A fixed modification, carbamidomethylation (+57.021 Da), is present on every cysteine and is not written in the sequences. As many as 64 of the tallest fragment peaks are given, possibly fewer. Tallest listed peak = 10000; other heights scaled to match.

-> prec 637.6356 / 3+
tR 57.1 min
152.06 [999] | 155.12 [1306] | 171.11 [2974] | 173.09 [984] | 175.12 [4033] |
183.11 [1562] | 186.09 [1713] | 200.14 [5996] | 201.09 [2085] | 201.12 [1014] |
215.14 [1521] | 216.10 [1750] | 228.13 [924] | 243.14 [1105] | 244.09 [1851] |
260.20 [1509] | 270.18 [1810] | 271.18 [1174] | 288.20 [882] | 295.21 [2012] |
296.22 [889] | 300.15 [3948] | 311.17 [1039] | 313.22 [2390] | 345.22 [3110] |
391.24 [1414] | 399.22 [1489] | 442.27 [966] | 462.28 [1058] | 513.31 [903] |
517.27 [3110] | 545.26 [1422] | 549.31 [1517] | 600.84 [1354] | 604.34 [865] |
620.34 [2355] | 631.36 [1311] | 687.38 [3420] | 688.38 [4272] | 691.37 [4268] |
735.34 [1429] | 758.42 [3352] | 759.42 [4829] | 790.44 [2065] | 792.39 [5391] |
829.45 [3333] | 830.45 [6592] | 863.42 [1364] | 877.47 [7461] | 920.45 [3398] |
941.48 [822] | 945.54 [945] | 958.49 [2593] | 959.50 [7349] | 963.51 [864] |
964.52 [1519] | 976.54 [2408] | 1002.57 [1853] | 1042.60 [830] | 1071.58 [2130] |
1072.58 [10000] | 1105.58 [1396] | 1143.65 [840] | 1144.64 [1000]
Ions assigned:
792.39 → y8
920.45 → y10
620.34 → y6
549.31 → y5
260.20 → y2
391.24 → y3
462.28 → y4
What it could be:
  YKDQAEAGQGAGDASAMLK, strong
Modifications: none
Elemental formula: C79H127N23O30S
Calculated monoisotopic mass: 1909.8840 Da
Mass error: +0.5 ppm
Intensity explained: 11%
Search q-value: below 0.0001
From protein: Acyl-CoA dehydrogenase family protein (SPO1968, Q5LS02)
Location: 305-323
Protein's organism: Ruegeria pomeroyi
Order taken from the database: Y1-Q9, G10-A11, G12-D13, L18-K19
Probable co-eluting peptide: VAEVSVSTQVTR, charge 2, m/z 638.35; its peaks: b2 171.11, y1 175.12, b3 300.15, b4 399.22, y5 604.34, y6 691.37, y7 790.44, y8 877.47, y9 976.54, y10 1105.58

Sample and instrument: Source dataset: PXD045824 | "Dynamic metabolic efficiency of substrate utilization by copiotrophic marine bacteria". The study covers Alteromonas macleodii and Ruegeria pomeroyi DSS-3. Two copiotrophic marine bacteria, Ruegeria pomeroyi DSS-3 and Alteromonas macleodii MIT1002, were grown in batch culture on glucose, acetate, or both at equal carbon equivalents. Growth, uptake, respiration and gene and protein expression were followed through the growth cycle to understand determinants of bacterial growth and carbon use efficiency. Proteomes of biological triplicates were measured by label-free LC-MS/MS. Sample conditions: strain: DSS-3; material: cells; medium: glucose + acetate. The proteins were cleaved with trypsin. The mass spectrometer was Orbitrap Fusion.